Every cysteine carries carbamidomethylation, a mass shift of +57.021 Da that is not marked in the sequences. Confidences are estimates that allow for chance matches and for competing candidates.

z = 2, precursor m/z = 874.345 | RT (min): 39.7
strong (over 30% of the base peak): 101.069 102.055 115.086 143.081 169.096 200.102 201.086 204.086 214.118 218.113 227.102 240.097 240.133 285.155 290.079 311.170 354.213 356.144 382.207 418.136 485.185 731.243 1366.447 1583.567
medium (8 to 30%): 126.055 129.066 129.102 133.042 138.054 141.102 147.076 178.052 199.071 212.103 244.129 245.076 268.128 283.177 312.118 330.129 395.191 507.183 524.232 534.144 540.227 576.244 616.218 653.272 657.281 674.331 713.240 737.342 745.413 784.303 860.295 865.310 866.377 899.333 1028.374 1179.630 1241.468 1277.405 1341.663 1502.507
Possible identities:
* AAAPAPEEEMDECEQA [99%]
Share of listed intensity explained: 52%
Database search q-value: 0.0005
Protein match: Elongation factor 1-gamma (Eef1g, Q9D8N0)
Residues: 254-269
Species: Mus musculus
Measured neutral mass: 1746.675 Da
Stretches of unproven order: P6-E8, M10-E12, C13-E14, Q15-A16
Annotated peaks: 101.069 -> imm(Q), 102.055 -> imm(E), 115.086 -> a2+, 133.042 -> imm(C(cam)), 143.081 -> b2+, 200.102 -> y2-H2O+, 201.086 -> y2-NH3+, 214.118 -> b3+, 218.113 -> y2+, 240.133 -> internal AAP, 283.177 -> a4+, 311.170 -> b4+, 330.129 -> y3-NH3+, 354.213 -> a5+, 356.144 -> internal PEE, 382.207 -> b5+, 395.191 -> internal PAPE, 418.136 -> internal CEQ, 485.185 -> internal PEEE, 507.183 -> y4+, 524.232 -> internal PAPEE, 534.144 -> internal DECE, 653.272 -> internal PAPEEE, 737.342 -> b8+, 866.377 -> b9+

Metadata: Origin (species): Mus musculus. Digestion protocol: none (no protease). The instrument used was Q Exactive.